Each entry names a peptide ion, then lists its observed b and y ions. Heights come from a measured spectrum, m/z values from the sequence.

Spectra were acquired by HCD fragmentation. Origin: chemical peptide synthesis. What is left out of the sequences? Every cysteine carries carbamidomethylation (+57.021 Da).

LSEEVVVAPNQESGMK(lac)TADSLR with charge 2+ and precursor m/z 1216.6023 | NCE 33
m/z: 175.119; relInt: 29.2; assignment: y1 / m/z: 201.123; relInt: 13.1; assignment: b2 / m/z: 330.166; relInt: 8.7; assignment: b3 / m/z: 375.235; relInt: 43.4; assignment: y3 / m/z: 459.209; relInt: 19.0; assignment: b4 /
m/z: 558.277; relInt: 12.9; assignment: b5 / m/z: 657.345; relInt: 10.4; assignment: b6 / m/z: 662.347; relInt: 9.7; assignment: y6 / m/z: 862.463; relInt: 6.0; assignment: y7 / m/z: 993.503; relInt: 6.8; assignment: y8 /
m/z: 1137.557; relInt: 11.7; assignment: y10 / m/z: 1266.599; relInt: 9.1; assignment: y11 / m/z: 1605.754; relInt: 100.0; assignment: y14 / m/z: 1676.791; relInt: 44.3; assignment: y15 / m/z: 1775.859; relInt: 23.5; assignment: y16 /
m/z: 1874.928; relInt: 11.4; assignment: y17

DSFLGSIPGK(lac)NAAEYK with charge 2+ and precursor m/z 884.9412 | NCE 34
m/z: 147.113; relInt: 4.8; assignment: y1 / m/z: 203.066; relInt: 4.0; assignment: b2 / m/z: 310.176; relInt: 7.4; assignment: y2 / m/z: 350.135; relInt: 19.6; assignment: b3 / m/z: 439.219; relInt: 2.8; assignment: y3 /
m/z: 463.219; relInt: 5.6; assignment: b4 / m/z: 510.256; relInt: 6.5; assignment: y4 / m/z: 520.240; relInt: 3.6; assignment: b5 / m/z: 525.267; relInt: 5.3; assignment: y9 2+ / m/z: 581.293; relInt: 5.3; assignment: y5 /
m/z: 607.272; relInt: 2.8; assignment: b6 / m/z: 695.336; relInt: 10.2; assignment: y6 / m/z: 895.452; relInt: 4.0; assignment: y7 / m/z: 952.473; relInt: 6.2; assignment: y8 / m/z: 1049.526; relInt: 100.0; assignment: y9 /
m/z: 1162.610; relInt: 6.6; assignment: y10 / m/z: 1249.642; relInt: 5.3; assignment: y11 / m/z: 1306.664; relInt: 13.4; assignment: y12 / m/z: 1419.748; relInt: 0.8; assignment: y13

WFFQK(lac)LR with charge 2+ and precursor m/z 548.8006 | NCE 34
m/z: 175.119; relInt: 12.5; assignment: y1 / m/z: 288.203; relInt: 6.0; assignment: y2 / m/z: 308.692; relInt: 0.3; assignment: y4 2+ / m/z: 334.155; relInt: 6.7; assignment: b2 / m/z: 382.227; relInt: 0.9; assignment: y5 2+ /
m/z: 455.761; relInt: 0.5; assignment: y6 2+ / m/z: 481.223; relInt: 1.0; assignment: b3 / m/z: 488.319; relInt: 13.2; assignment: y3 / m/z: 609.282; relInt: 0.4; assignment: b4 / m/z: 616.378; relInt: 29.4; assignment: y4 /
m/z: 763.446; relInt: 100.0; assignment: y5 / m/z: 910.515; relInt: 57.3; assignment: y6

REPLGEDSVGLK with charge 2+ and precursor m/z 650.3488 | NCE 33
m/z: 147.113; relInt: 100.0; assignment: y1 / m/z: 260.197; relInt: 11.8; assignment: y2 / m/z: 286.151; relInt: 10.6; assignment: b2 / m/z: 317.218; relInt: 34.4; assignment: y3 / m/z: 442.709; relInt: 7.0; assignment: b8 2+ /
m/z: 492.243; relInt: 7.0; assignment: b9 2+ / m/z: 496.288; relInt: 5.5; assignment: b4 / m/z: 503.319; relInt: 15.1; assignment: y5 / m/z: 507.777; relInt: 4.9; assignment: y10 2+ / m/z: 520.754; relInt: 3.9; assignment: b10 2+ /
m/z: 682.352; relInt: 8.3; assignment: b6 / m/z: 797.379; relInt: 41.4; assignment: b7 / m/z: 804.410; relInt: 8.5; assignment: y8 / m/z: 884.411; relInt: 36.7; assignment: b8 / m/z: 983.479; relInt: 17.7; assignment: b9 /
m/z: 1014.547; relInt: 19.8; assignment: y10 / m/z: 1040.501; relInt: 63.9; assignment: b10 / m/z: 1153.585; relInt: 34.4; assignment: b11

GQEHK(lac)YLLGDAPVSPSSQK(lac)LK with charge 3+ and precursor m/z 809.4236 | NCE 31
m/z: 147.113; relInt: 12.7; assignment: y1 / m/z: 186.087; relInt: 6.1; assignment: b2 / m/z: 260.197; relInt: 6.7; assignment: y2 / m/z: 315.130; relInt: 0.6; assignment: b3 / m/z: 381.721; relInt: 1.6; assignment: y6 2+ /
m/z: 408.188; relInt: 6.6; assignment: b6 2+ / m/z: 430.248; relInt: 26.4; assignment: y7 2+ / m/z: 452.189; relInt: 7.1; assignment: b4 / m/z: 460.313; relInt: 6.9; assignment: y3 / m/z: 464.730; relInt: 12.5; assignment: b7 2+ /
m/z: 473.764; relInt: 14.3; assignment: y8 2+ / m/z: 521.272; relInt: 1.4; assignment: b8 2+ / m/z: 549.783; relInt: 3.0; assignment: b9 2+ / m/z: 571.824; relInt: 42.9; assignment: y10 2+ / m/z: 588.372; relInt: 2.4; assignment: y4 /
m/z: 607.296; relInt: 13.6; assignment: b10 2+ / m/z: 607.343; relInt: 1.6; assignment: y11 2+ / m/z: 642.815; relInt: 5.5; assignment: b11 2+ / m/z: 652.305; relInt: 22.3; assignment: b5 / m/z: 675.404; relInt: 12.5; assignment: y5 /
m/z: 691.341; relInt: 9.5; assignment: b12 2+ / m/z: 693.367; relInt: 1.3; assignment: y13 2+ / m/z: 740.875; relInt: 1.8; assignment: b13 2+ / m/z: 762.436; relInt: 17.2; assignment: y6 / m/z: 815.368; relInt: 29.1; assignment: b6 /
m/z: 832.918; relInt: 3.0; assignment: b15 2+ / m/z: 859.488; relInt: 100.0; assignment: y7 / m/z: 928.452; relInt: 43.8; assignment: b7 / m/z: 946.520; relInt: 86.5; assignment: y8 / m/z: 1041.536; relInt: 20.0; assignment: b8 /
m/z: 1045.589; relInt: 18.1; assignment: y9 / m/z: 1098.558; relInt: 6.4; assignment: b9 / m/z: 1140.579; relInt: 1.4; assignment: b20 2+ / m/z: 1142.642; relInt: 62.0; assignment: y10 / m/z: 1213.585; relInt: 27.5; assignment: b10 /
m/z: 1284.622; relInt: 39.1; assignment: b11 / m/z: 1328.706; relInt: 0.7; assignment: y12 / m/z: 1385.727; relInt: 1.2; assignment: y13 / m/z: 1480.743; relInt: 2.1; assignment: b13 / m/z: 1498.811; relInt: 0.8; assignment: y14 /
m/z: 1567.775; relInt: 2.6; assignment: b14 / m/z: 1611.895; relInt: 0.4; assignment: y15

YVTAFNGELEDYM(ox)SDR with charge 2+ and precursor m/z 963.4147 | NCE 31
m/z: 175.119; relInt: 72.8; assignment: y1 / m/z: 263.139; relInt: 100.0; assignment: b2 / m/z: 290.146; relInt: 6.7; assignment: y2 / m/z: 364.187; relInt: 62.8; assignment: b3 / m/z: 377.178; relInt: 23.7; assignment: y3 /
m/z: 435.224; relInt: 27.0; assignment: b4 / m/z: 524.213; relInt: 11.6; assignment: y4 / m/z: 582.292; relInt: 3.4; assignment: b5 / m/z: 687.277; relInt: 45.2; assignment: y5 / m/z: 802.304; relInt: 17.5; assignment: y6 /
m/z: 931.346; relInt: 30.0; assignment: y7 / m/z: 1044.430; relInt: 39.2; assignment: y8 / m/z: 1124.526; relInt: 2.8; assignment: b10 / m/z: 1173.473; relInt: 22.5; assignment: y9 / m/z: 1230.494; relInt: 24.0; assignment: y10 /
m/z: 1344.537; relInt: 23.7; assignment: y11 / m/z: 1491.606; relInt: 27.5; assignment: y12 / m/z: 1562.643; relInt: 1.6; assignment: y13 / m/z: 1663.690; relInt: 6.7; assignment: y14

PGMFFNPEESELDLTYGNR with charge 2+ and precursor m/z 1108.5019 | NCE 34
m/z: 155.081; relInt: 36.2; assignment: b2 / m/z: 175.119; relInt: 11.0; assignment: y1 / m/z: 286.122; relInt: 49.9; assignment: b3 / m/z: 289.162; relInt: 1.6; assignment: y2 / m/z: 346.183; relInt: 7.9; assignment: y3 /
m/z: 433.190; relInt: 28.1; assignment: b4 / m/z: 509.247; relInt: 11.6; assignment: y4 / m/z: 580.259; relInt: 18.3; assignment: b5 / m/z: 610.294; relInt: 11.8; assignment: y5 / m/z: 694.302; relInt: 11.8; assignment: b6 /
m/z: 723.378; relInt: 51.0; assignment: y6 / m/z: 761.855; relInt: 1.6; assignment: y13 2+ / m/z: 838.405; relInt: 11.2; assignment: y7 / m/z: 951.489; relInt: 13.2; assignment: y8 / m/z: 1080.532; relInt: 8.0; assignment: y9 /
m/z: 1167.564; relInt: 24.3; assignment: y10 / m/z: 1296.607; relInt: 15.9; assignment: y11 / m/z: 1425.649; relInt: 12.7; assignment: y12 / m/z: 1522.702; relInt: 100.0; assignment: y13 / m/z: 1636.745; relInt: 19.0; assignment: y14 /
m/z: 1783.813; relInt: 11.8; assignment: y15 / m/z: 1930.882; relInt: 3.9; assignment: y16